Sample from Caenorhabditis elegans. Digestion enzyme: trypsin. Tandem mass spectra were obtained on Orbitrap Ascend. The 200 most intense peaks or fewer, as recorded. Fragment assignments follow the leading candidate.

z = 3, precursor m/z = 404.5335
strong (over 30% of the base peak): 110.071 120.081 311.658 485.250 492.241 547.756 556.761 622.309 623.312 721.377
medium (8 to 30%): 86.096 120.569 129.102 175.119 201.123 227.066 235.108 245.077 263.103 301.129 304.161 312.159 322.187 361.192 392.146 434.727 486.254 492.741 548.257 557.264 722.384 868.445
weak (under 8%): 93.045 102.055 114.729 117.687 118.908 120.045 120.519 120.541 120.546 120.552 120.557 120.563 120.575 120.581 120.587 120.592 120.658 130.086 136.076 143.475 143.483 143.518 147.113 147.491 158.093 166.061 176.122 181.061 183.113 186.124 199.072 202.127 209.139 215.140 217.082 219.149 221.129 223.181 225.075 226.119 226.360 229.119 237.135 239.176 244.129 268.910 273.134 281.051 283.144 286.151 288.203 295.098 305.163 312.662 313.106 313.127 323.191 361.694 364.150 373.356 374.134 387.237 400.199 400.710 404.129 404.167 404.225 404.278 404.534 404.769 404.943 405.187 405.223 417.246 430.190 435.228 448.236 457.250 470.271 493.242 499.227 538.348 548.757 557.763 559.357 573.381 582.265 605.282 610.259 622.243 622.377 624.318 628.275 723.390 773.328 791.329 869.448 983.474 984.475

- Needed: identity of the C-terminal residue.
  R = arginine.

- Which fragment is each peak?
  - 175.12: y1
- 322.19: y2
- 485.25: y3
- 622.31: y4
- 311.66: y4^2
- 721.38: y5
- 361.19: y5^2
- 868.45: y6
- 434.73: y6^2
- 983.47: y7
- 492.24: y7^2
- 556.76: y8^2
- 229.12: b2
- 158.09: y1-17
- 605.28: y4-17
- 547.76: y8-18^2
- 201.12: a2
- 404.53: p^3
- 209.14: VH-28 internal
- 217.08: ED-28 internal
- 227.07: ED-18 internal
- 235.11: DF-28 internal
- 237.14: VH internal
- 245.08: ED internal
- 263.10: DF internal
- 273.13: HY-28 internal
- 301.13: HY internal
- 374.13: EDF-18 internal
- 392.15: EDF internal
- 400.20: VHY internal
- 499.23: DFVH internal
- 102.06: Imm-E
- 110.07: Imm-H
- 120.08: Imm-F
- 136.08: Imm-Y
- 176.12: y1 13C
- 202.13: a2 13C
- 312.16: y4^2 13C
- 312.66: y4^2 13C2
- 323.19: y2 13C
- 361.69: y5^2 13C
- 435.23: y6^2 13C
- 486.25: y3 13C
- 492.74: y7^2 13C
- 493.24: y7^2 13C2
- 548.26: y8-18^2 13C
- 548.76: y8-18^2 13C2
- 557.26: y8^2 13C
- 557.76: y8^2 13C2
- 623.31: y4 13C
- 624.32: y4 13C2
- 722.38: y5 13C
- 723.39: y5 13C2
- 869.45: y6 13C
- 984.48: y7 13C

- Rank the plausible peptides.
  {"VEDFVHYFR": 0.99}

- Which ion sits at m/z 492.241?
  For m/z 492.241, the assignment is y7^2: the last 7 residues (DFVHYFR), charge 2+.

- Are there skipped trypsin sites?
  Count: 0.

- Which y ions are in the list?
  y1, y2, y3, y4, y5, y6, y7 and y8.